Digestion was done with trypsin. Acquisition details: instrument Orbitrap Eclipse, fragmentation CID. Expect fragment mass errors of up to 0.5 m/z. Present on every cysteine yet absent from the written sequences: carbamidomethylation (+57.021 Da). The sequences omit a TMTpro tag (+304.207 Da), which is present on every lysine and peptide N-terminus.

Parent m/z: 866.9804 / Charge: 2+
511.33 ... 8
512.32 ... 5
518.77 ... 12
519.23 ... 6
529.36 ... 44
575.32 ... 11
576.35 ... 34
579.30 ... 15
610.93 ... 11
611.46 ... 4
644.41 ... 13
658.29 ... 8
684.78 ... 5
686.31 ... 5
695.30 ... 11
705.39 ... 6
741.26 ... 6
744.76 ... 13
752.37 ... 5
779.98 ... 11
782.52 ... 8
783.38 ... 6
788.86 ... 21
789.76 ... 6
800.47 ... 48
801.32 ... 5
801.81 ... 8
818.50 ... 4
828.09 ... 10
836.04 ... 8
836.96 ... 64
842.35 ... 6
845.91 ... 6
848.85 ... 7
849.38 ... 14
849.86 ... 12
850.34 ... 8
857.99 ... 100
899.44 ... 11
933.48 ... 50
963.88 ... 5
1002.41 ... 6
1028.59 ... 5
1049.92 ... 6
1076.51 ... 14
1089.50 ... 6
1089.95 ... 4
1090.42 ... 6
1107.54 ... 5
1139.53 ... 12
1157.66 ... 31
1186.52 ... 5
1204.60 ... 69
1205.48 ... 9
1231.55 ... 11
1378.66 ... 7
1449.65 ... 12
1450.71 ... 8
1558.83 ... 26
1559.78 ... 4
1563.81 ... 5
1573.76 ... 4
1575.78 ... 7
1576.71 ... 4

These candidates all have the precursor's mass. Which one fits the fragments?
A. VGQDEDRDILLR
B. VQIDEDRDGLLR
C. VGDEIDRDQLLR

Answer C: VGDEIDRDQLLR. The counts of b and y ions that match are 2 for A, 2 for B and 14 for C.

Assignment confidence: very high
Interpreted peaks:
y4-18	511.33
y4	529.36
b3	576.35
y9^2+	579.30
y5	644.41
b4	705.39
b11^2+	779.98
y6-18	782.52
y6	800.47
y6 isotope	801.32
b5	818.50
parent-18^2+	857.99
b6	933.48
y8	1028.59
b7	1089.50
y9-18	1139.53
y9	1157.66
b8-18	1186.52
b8	1204.60
b8 isotope	1205.48
b11	1558.83
b11 isotope	1559.78